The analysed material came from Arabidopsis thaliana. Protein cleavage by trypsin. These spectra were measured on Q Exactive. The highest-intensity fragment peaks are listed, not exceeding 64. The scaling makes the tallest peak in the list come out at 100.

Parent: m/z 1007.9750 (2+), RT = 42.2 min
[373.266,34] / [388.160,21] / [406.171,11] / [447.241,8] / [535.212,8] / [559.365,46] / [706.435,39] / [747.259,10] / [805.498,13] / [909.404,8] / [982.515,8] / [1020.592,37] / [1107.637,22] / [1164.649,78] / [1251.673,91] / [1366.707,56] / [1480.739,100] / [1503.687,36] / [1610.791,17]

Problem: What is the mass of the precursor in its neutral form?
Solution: First m/z − 1.00728, then × 2: 2013.935 Da.

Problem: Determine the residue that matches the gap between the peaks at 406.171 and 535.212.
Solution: The gap equals 129.041 and corresponds to glutamate (E), which has a residue mass of 129.043.

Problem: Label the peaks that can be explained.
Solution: 559.365 y(4), 706.435 y(5), 805.498 y(6), 1020.592 y(8), 1107.637 y(9), 1164.649 y(10), 1251.673 y(11), 1366.707 y(12), 1480.739 y(13), 406.171 b(3), 535.212 b(4), 388.160 b(3)-H2O, 747.259 b(6)-NH3, 447.241 int(FWL)

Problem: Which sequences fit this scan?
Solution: EEFENDSGSSQVFWLLK, firm, 99%